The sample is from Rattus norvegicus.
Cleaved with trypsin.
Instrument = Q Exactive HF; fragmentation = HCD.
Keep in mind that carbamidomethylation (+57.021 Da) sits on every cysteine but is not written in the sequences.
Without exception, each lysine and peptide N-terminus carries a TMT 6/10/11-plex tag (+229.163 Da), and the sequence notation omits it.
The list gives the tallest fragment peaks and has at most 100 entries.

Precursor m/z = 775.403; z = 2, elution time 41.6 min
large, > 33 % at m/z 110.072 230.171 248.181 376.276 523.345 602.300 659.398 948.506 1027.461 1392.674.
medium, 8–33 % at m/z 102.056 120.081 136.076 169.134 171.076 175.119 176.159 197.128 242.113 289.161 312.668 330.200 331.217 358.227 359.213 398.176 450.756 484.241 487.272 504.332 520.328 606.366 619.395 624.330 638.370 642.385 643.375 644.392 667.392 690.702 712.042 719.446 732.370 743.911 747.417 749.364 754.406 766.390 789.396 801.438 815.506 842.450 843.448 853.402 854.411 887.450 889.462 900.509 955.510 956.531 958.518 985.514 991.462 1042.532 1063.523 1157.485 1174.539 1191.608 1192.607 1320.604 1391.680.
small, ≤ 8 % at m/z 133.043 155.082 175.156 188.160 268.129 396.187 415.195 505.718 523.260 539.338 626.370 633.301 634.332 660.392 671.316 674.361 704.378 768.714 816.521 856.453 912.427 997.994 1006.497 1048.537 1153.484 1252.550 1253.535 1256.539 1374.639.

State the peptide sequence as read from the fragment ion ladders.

The precursor has m/z 775.403 and charge 2+, which gives a neutral mass of 1548.791 Da.

y series | from C-terminus | start H2O + H+ (19.018):
y1 376.276: +357.258 = K(+229.16)
y2 523.345: +147.069 = F
y3 638.370: +115.025 = D
y4 801.438: +163.068 = Y
y5 948.506: +147.068 = F
y6 1063.523: +115.017 = D
Beyond the last y ion, up to the whole peptide (MH+): 486.28 = a gap (could be A + W, or E + Q, after taking off the terminal +229.16, in either order)

b series (read from the N-terminus; start 1.007, a proton):
b1 359.213: +358.206 = E with the terminal +229.16
b2 487.272: +128.059 = Q
b3 602.300: +115.028 = D
b4 749.364: +147.064 = F
b5 912.427: +163.063 = Y
b6 1027.461: +115.034 = D
b7 1174.539: +147.078 = F
From the last b ion to the whole peptide (MH+, less water): 357.25 = K(+229.16)

With a calculated mass of 1548.787 Da, EQDFYDFK is the matched peptide.

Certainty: 0.99
Fragment ions: 102.056 imm(E), 120.081 imm(F), 136.076 imm(Y), 230.171 cleaved tag, 331.217 a1, 359.213 b1, 376.276 y1, 487.272 b2, 523.260 y6-H2O^2+, 523.345 y2, 602.300 b3, 638.370 y3, 749.364 b4, 766.390 parent-H2O^2+, 801.438 y4, 912.427 b5, 948.506 y5, 1027.461 b6, 1063.523 y6, 1157.485 b7-NH3, 1174.539 b7, 1191.608 y7, 1192.607 y7 M+1